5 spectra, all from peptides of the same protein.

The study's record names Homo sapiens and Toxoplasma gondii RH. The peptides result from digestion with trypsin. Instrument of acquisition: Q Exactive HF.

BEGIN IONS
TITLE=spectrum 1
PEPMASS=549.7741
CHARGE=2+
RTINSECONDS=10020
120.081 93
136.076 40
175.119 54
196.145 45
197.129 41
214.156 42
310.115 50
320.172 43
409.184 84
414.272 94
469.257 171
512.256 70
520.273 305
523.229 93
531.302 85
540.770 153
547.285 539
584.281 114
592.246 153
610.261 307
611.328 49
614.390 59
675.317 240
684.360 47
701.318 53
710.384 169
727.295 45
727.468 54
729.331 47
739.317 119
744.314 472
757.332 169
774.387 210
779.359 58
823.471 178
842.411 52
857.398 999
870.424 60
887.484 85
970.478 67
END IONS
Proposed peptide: QILC(cam)DFFR
Reliability: 0.99
Next best: none
Explained peaks:
175.119  y(1)
469.257  y(3)
584.281  y(4)
744.314  y(5)
857.398  y(6)
970.478  y(7)
727.295  y(5)-17
214.156  a(2)
540.770  p-18(2+)
120.081  F immonium

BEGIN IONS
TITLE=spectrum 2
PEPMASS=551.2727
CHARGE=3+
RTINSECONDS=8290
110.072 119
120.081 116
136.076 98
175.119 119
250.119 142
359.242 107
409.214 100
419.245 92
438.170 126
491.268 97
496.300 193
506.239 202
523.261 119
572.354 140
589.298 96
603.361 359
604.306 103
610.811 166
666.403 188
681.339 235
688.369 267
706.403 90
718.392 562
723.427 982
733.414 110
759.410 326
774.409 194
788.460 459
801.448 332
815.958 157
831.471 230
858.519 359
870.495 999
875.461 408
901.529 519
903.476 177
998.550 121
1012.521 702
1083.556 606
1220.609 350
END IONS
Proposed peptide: NYFDNQFGGLHALR
Reliability: 0.99
Next best: none
Explained peaks:
175.119  y(1)
359.242  y(3)
496.300  y(4)
666.403  y(6)
723.427  y(7)
870.495  y(8)
998.550  y(9)
706.403  y(7)-17
491.268  y(9)-17(2+)
250.119  a(2)
110.072  H immonium
120.081  F immonium
136.076  Y immonium

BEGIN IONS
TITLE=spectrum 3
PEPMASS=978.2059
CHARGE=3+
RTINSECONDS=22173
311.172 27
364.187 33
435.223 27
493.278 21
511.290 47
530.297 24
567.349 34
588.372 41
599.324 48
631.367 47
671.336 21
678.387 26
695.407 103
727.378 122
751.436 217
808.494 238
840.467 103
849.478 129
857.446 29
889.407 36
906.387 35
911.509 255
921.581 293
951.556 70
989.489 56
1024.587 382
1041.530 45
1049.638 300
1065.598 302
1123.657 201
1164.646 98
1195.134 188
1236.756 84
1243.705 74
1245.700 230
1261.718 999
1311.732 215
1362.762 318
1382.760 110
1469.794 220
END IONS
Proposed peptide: KPEVLQLLQFDC(cam)VTPVNTVYSLLAGK
Reliability: 0.99
Next best: none
Explained peaks:
588.372  y(6)
751.436  y(7)
951.556  y(9)
1065.598  y(10)
1261.718  y(12)
631.367  y(12)(2+)
1362.762  y(13)
567.349  b(5)
695.407  b(6)
808.494  b(7)
921.581  b(8)
1049.638  b(9)
1311.732  b(11)
1243.705  y(12)-18
678.387  b(6)-17
727.378  b(12)-18(2+)
311.172  int. PVN
364.187  int. TVY
511.290  int. PVNTV

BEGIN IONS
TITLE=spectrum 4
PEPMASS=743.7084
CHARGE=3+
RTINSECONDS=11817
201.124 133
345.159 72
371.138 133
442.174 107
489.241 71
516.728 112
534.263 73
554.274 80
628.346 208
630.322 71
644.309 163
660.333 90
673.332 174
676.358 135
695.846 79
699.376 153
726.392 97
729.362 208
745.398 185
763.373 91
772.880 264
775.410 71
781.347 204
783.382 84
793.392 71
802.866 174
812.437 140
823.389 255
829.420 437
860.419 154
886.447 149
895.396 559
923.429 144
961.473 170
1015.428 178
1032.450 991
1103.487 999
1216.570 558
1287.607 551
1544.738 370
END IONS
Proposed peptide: QVC(cam)AILSGLALAHNYEEGQR
Reliability: 0.99
Next best: none
Explained peaks:
489.241  y(4)
781.347  y(6)
895.396  y(7)
1032.450  y(8)
516.728  y(8)(2+)
1103.487  y(9)
1216.570  y(10)
1287.607  y(11)
644.309  y(11)(2+)
729.362  y(13)(2+)
1544.738  y(14)
772.880  y(14)(2+)
829.420  b(8)
1015.428  y(8)-17
371.138  b(3)-17
442.174  b(4)-17
554.274  b(5)-18
201.124  int. LS
345.159  int. C(cam)AI

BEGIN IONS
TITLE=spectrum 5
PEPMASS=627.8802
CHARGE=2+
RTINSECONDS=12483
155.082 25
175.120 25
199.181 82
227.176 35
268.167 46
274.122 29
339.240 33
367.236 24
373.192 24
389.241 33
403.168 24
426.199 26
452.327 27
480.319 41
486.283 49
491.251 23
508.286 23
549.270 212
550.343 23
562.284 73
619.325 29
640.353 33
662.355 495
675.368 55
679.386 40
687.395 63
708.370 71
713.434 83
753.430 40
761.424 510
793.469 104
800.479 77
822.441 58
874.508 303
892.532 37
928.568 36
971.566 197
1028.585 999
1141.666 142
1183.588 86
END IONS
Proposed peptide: ILGPLVLC(cam)LEK
Reliability: 0.99
Next best: none
Explained peaks:
389.241  y(3)
549.270  y(4)
662.355  y(5)
761.424  y(6)
874.508  y(7)
971.566  y(8)
486.283  y(8)(2+)
1028.585  y(9)
1141.666  y(10)
227.176  b(2)
199.181  a(2)
155.082  int. GP
268.167  int. LGP
274.122  int. LC(cam)
367.236  int. GPLV
373.192  int. VLC(cam)
403.168  int. C(cam)LE

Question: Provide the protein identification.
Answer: Adenylosuccinate lyase, putative (BN1205_028510, B6KRK8, Toxoplasma gondii).

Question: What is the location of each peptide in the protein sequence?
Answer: QVCAILSGLALAHNYEEGQR (214-233), KPEVLQLLQFDCVTPVNTVYSLLAGK (281-306), ILGPLVLCLEK (563-573), NYFDNQFGGLHALR (586-599), QILCDFFR (601-608).

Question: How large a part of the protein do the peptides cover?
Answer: The peptides cover 79 of the 661 residues, i.e. 12%.